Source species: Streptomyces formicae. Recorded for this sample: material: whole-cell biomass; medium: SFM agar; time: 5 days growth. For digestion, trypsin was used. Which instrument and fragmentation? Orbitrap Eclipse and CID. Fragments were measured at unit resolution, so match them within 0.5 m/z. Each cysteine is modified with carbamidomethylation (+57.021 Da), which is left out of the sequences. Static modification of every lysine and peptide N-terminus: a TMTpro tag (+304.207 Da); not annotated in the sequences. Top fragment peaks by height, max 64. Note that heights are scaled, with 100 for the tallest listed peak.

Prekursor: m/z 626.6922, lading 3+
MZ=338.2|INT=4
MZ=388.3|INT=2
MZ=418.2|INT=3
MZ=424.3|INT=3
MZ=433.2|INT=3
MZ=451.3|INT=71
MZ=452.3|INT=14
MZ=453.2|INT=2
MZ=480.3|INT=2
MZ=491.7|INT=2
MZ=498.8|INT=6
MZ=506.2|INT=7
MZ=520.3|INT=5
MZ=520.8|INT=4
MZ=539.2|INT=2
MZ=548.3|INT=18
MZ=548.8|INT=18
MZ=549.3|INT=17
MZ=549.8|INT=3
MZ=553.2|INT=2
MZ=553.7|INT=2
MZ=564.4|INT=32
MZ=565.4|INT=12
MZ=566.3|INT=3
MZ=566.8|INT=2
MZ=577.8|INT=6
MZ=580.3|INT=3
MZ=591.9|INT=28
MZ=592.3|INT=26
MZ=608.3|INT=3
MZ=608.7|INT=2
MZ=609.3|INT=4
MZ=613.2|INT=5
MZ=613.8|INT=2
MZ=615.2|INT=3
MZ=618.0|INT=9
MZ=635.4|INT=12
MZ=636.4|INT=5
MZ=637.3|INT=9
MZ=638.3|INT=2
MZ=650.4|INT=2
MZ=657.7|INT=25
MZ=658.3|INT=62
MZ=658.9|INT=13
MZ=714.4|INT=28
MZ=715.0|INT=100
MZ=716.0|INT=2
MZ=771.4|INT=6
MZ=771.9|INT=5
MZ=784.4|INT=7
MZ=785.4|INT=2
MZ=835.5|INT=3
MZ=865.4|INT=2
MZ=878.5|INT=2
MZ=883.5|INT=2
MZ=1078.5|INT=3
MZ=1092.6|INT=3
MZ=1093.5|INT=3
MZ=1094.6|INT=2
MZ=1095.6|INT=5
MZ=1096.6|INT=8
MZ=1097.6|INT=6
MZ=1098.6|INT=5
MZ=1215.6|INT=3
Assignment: SFSGADLGGFAIK
Posterior probability: 0.90
Other candidates: n/a
Mods: only the fixed ones
Precursor error: +0.2 ppm
Bond coverage: 7 of 12
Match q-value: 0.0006
Observed mass: 1877.055 Da
Stretches of unproven order: S1-F2, S3-L7
Matched peaks:
451.3 → y1
658.3 → b11^2+
564.4 → y2
714.4 → b12^2+
548.8 → b9^2+
452.3 → y1 M+1
565.4 → y2 M+1
635.4 → y3
618.0 → y10-H2O^2+
1096.6 → b9
1097.6 → b9 M+1
636.4 → y3 M+1
520.3 → b8^2+
491.7 → b7^2+
539.2 → b2